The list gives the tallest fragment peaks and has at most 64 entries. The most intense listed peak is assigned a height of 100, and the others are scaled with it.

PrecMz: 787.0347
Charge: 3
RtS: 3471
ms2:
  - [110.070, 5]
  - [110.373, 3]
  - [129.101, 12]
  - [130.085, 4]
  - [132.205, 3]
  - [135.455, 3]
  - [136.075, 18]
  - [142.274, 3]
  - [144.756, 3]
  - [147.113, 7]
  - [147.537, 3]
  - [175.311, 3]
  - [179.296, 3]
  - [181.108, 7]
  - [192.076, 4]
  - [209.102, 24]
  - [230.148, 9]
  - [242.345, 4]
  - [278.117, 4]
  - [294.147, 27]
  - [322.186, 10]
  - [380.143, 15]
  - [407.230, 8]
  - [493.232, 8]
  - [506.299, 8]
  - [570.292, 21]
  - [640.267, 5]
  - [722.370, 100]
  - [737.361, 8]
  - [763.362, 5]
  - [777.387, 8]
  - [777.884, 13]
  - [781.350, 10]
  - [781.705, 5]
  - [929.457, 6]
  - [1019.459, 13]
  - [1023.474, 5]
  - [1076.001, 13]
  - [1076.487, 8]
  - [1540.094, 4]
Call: AHLSENELEALEKNDMEQMK
Estimated confidence: probable, 90%
Could also be: none in contention
Modifications: none
Formula: C97H159N27O37S2
Calculated monoisotopic mass: 2358.0832 Da
Mass error: -0.4 ppm
Explained intensity: 26%
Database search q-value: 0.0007
Species: Homo sapiens
Interpreted peaks: 110.070 imm(H); 129.101 y(1)-H2O; 130.085 y(1)-NH3; 147.113 y(1); 181.108 a(2); 209.102 b(2); 322.186 b(3); 781.350 b(7); 1019.459 y(17) 2+; 1023.474 b(9); 1076.001 y(18) 2+

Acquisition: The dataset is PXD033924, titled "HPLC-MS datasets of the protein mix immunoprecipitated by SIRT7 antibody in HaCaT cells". The sample originates from Homo sapiens. The sample: strain: HaCaT; material: keratinocyte cell lysate; medium: DMEM with 10% fetal bovine serum. Enzymatic digestion was performed using trypsin. Recorded with HCD fragmentation (instrument: Orbitrap Fusion).